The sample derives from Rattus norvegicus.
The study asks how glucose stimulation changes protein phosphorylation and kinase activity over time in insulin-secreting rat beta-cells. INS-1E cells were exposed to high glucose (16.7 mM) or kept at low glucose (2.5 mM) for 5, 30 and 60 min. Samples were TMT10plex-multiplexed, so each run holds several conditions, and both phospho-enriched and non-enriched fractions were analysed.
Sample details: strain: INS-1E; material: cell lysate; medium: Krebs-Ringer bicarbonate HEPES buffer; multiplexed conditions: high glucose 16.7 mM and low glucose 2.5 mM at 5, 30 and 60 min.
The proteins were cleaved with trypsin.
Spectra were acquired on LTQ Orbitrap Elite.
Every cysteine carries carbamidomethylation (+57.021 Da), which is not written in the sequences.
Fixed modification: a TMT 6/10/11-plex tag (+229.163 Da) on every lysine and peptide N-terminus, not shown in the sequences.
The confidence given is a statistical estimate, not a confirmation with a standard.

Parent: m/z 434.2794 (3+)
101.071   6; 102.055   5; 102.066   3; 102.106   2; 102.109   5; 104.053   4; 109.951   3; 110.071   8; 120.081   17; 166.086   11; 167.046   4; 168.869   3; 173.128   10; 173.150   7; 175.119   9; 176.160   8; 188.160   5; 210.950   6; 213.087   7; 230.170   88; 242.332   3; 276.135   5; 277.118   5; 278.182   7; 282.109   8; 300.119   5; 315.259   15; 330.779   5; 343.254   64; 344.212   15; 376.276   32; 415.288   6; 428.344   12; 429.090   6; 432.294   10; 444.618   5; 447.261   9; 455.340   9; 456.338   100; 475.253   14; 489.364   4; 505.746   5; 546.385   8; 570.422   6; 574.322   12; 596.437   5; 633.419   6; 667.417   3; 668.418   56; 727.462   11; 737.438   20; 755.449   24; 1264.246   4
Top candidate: LIPDSIGK
Confidence in the match: 95%
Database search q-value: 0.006 | Order not fixed by the main ion series: P3-D4, I6-G7
Explained peaks: 213.09 [PD internal], 230.17 [whole tag], 282.11 [PDS-H2O internal], 300.12 [PDS internal], 315.26 [a1], 343.25 [b1], 376.28 [y1], 415.29 [y2-H2O], 428.34 [a2], 456.34 [b2], 546.39 [y3], 633.42 [y4], 668.42 [b4], 737.44 [b5-H2O], 755.45 [b5]